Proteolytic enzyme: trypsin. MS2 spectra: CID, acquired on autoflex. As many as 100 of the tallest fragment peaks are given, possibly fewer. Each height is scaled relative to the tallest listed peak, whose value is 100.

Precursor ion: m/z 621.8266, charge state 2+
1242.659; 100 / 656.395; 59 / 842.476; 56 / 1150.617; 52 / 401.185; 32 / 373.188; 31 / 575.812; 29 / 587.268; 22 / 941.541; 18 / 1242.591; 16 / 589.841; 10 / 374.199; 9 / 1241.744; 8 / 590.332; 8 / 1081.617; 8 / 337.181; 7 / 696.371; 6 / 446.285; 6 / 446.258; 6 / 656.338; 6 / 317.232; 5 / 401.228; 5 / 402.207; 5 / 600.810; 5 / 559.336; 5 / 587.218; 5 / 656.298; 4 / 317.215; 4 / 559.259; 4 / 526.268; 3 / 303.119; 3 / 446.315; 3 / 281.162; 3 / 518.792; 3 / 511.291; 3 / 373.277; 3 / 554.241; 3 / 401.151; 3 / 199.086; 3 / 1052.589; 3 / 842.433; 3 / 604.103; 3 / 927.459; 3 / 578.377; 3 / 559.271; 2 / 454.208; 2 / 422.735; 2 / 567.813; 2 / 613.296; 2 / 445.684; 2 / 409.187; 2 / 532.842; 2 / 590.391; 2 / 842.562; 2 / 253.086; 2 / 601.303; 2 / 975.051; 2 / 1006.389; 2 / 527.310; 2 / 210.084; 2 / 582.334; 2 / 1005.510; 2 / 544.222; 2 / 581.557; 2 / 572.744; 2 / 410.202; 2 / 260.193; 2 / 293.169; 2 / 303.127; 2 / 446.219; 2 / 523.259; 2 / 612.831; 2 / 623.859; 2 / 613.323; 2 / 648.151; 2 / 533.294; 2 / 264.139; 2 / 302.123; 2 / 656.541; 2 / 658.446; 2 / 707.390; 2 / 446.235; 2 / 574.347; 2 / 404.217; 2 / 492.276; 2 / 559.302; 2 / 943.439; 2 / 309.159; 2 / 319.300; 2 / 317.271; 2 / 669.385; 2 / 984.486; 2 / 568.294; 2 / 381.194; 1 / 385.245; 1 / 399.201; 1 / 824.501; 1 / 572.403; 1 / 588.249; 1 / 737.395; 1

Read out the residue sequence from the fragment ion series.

Neutral precursor mass: 1241.639 Da, from m/z 621.8266 at charge 2+.

y ions: C-terminus first, starting mass water plus a proton (19.018):
y2 260.193: +241.175 = tentatively K + L/I, order unknown
y3 317.215: +57.022 = G
y4 446.258: +129.043 = E
y5 559.336: +113.078 = L/I
y6 656.395: +97.059 = P
y7 842.476: +186.081 = W
y8 941.541: +99.065 = V
MH+ minus the last y ion: 301.10 = tentatively D + W, order unknown

b series, read from the N-terminus, beginning at a proton (1.007):
b 401.185: +400.178 = residues left unassigned
b 587.268: +186.083 = W

These singly charged ions give only part of the sequence: (301.10 Da)VWPLEG(241.175 Da). L is written for L/I.

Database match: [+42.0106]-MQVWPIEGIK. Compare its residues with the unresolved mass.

Gap 301.10 -> [+42.0106]-MQ (301.110)
Gap 241.175 -> IK (241.179)
Its calculated mass is 1241.648 Da, and the precursor gives 1241.639.

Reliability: 0.99
Fragment assignments:
260.193  y2
317.215  y3
373.188  a3
401.185  b3
446.258  y4
559.271  a4
559.336  y5
587.268  b4
612.831  parent-H2O^2+
613.323  parent-NH3^2+
656.395  y6
842.476  y7
941.541  y8
1052.589  y9-NH3